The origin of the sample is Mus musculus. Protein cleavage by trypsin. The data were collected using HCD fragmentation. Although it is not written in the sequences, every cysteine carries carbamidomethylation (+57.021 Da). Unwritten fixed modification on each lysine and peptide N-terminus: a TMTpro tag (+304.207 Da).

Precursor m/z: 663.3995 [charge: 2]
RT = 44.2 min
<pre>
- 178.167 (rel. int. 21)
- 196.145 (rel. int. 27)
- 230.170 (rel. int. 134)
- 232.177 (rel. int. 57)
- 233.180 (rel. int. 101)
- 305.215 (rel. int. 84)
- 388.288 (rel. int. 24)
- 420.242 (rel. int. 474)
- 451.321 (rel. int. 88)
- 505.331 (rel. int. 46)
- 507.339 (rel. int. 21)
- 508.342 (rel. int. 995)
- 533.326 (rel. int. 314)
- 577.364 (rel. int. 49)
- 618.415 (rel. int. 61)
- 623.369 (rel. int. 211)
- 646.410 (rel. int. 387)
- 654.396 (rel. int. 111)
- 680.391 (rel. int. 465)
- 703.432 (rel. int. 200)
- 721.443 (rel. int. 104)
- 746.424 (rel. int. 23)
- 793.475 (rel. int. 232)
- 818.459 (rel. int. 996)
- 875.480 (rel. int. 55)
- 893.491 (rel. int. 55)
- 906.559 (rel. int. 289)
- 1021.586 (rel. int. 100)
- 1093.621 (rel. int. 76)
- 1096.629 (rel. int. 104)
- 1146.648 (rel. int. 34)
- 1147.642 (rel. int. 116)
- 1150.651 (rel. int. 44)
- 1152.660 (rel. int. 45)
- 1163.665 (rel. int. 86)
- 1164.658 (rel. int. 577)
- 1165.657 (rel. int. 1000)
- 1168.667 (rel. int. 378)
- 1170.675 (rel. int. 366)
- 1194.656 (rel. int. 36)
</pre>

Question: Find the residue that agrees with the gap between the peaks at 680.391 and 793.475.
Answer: The gap is 113.084, which matches leucine or isoleucine (L/I), residue mass 113.084.

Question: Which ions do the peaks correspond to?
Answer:
y(1)	451.321
y(2)	508.342
y(3)	623.369
y(4)	680.391
y(5)	793.475
y(6)	906.559
b(1)	420.242
b(2)	533.326
b(3)	646.410
b(4)	703.432
b(5)	818.459
b(6)	875.480
a(2)	505.331
a(3)	618.415
p-H2O^2	654.396
tag ion	305.215

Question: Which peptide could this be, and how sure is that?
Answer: DLLGN[Deamidated]GK
Probability: 99%

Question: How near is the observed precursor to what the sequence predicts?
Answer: Referenced to the computed m/z of 663.3997, the error is -0.2 ppm.